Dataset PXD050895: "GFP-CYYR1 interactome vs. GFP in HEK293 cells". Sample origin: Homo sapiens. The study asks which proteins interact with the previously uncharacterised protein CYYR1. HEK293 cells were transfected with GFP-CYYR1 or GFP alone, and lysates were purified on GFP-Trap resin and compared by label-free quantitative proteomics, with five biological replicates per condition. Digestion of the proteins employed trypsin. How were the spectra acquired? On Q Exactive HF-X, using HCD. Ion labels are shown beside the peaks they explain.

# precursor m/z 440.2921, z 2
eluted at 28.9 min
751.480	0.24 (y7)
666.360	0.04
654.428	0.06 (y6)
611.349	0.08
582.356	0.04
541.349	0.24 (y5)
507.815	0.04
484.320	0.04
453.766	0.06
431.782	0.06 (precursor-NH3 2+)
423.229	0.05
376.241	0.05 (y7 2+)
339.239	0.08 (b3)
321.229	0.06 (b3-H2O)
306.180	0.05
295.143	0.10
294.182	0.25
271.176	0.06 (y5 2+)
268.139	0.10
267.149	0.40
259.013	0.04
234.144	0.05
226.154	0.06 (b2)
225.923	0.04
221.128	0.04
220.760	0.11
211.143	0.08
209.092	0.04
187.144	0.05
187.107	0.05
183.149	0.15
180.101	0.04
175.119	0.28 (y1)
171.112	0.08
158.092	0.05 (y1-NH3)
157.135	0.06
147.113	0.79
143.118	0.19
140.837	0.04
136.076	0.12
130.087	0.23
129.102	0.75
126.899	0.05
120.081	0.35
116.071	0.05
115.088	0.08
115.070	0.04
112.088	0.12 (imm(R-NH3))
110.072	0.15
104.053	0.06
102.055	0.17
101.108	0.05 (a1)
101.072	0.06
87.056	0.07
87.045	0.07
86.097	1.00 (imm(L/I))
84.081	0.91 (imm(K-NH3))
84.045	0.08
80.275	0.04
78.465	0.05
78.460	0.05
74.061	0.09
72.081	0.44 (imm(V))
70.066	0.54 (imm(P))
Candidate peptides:
1. KPLPLGVR (90%)
Precursor mass error: -0.6 ppm; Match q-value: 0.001; Protein match: Suppressor APC domain-containing protein 2 (SAPCD2, Q86UD0); Location: 138-145; Precursor neutral mass: 878.570 Da; Residues whose order the peaks leave open: P4-V7